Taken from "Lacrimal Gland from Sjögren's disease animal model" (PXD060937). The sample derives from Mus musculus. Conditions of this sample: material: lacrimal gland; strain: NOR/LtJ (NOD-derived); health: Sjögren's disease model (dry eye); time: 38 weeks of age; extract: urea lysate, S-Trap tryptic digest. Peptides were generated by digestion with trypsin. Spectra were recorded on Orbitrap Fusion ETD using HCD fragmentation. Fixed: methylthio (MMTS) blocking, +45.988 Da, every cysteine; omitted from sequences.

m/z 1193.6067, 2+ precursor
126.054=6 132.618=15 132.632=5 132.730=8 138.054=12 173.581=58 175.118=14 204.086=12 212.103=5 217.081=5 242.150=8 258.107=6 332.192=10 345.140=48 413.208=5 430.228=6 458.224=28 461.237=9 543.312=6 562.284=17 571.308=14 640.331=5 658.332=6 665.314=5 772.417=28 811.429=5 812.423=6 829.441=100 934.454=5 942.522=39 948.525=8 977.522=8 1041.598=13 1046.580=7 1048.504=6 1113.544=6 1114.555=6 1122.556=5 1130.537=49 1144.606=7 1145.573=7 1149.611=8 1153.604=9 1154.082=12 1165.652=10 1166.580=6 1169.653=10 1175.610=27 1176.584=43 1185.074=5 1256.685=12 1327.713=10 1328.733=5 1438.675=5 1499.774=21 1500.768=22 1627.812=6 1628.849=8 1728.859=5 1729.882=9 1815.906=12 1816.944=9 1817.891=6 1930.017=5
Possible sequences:
#1 SEQLLSTQGDASQVIGPLTEGQK, 0.99
Modifications: none
Bond coverage: 17 of 22
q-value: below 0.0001
Source protein: Conserved oligomeric Golgi complex subunit 5 (Cog5, Q8C0L8)
Species: Mus musculus
Observed mass: 2385.199 Da
What each peak is: 217.08: b2, 242.15: internal-QL, 258.11: internal-EQ, 332.19: y3, 345.14: b3, 430.23: a4, 458.22: b4, 461.24: y4, 543.31: a5, 562.28: y5, 571.31: b5, 640.33: b6-H2O, 658.33: b6, 772.42: y7, 811.43: y8-H2O, 812.42: y8-NH3, 829.44: y8, 942.52: y9, 1041.60: y10, 1130.54: b11, 1169.65: y11, 1256.69: y12, 1327.71: y13, 1499.77: y15, 1500.77: y15 iso1, 1627.81: y16, 1728.86: y17, 1815.91: y18